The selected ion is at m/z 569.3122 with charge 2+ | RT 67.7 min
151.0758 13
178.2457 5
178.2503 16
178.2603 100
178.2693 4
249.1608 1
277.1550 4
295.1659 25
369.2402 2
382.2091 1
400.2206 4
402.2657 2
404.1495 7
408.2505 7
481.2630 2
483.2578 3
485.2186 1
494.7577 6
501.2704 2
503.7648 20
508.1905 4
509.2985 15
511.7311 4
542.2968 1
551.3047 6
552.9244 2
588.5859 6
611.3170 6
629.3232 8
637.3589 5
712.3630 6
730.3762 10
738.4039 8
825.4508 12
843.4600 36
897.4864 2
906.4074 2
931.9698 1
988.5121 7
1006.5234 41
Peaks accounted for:
295.1659 y2 +YL
408.2505 y3 +L
509.2985 y4 +T
637.3589 y6 +GA
738.4039 y7 +T
400.2206 b5
501.2704 b6 +T
629.3232 b8 +GA
730.3762 b9 +T
843.4600 b10 +L
1006.5234 b11 +Y
277.1550 y2-H2O
382.2091 b5-H2O
483.2578 b6-H2O
611.3170 b8-H2O
712.3630 b9-H2O
825.4508 b10-H2O
988.5121 b11-H2O
Leading candidate: IGTGATGATLYL (near certain, 99%)
Molecular formula: C51H84N12O17; Precursor mass error: +1.9 ppm; Bonds covered: 6 of 11; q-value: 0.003; Protein match: Cytochrome c oxidase subunit NDUFA4 (NDUFA4, O00483); Protein positions: 22-33; Taxon: Homo sapiens; Precursor neutral mass: 1136.610 Da; Order not shown by the fragments: I1-A5, G7-A8

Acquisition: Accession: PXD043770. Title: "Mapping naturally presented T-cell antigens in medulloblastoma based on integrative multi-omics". Source species: Homo sapiens. Experimental condition: material: brain tumor tissue; clinical group: medulloblastoma; extract: HLA class I immunoprecipitation (W6/32). Data were acquired on peptides that had not been treated with a protease. Instrument used: Orbitrap Fusion Lumos. Fragmentation used: CID.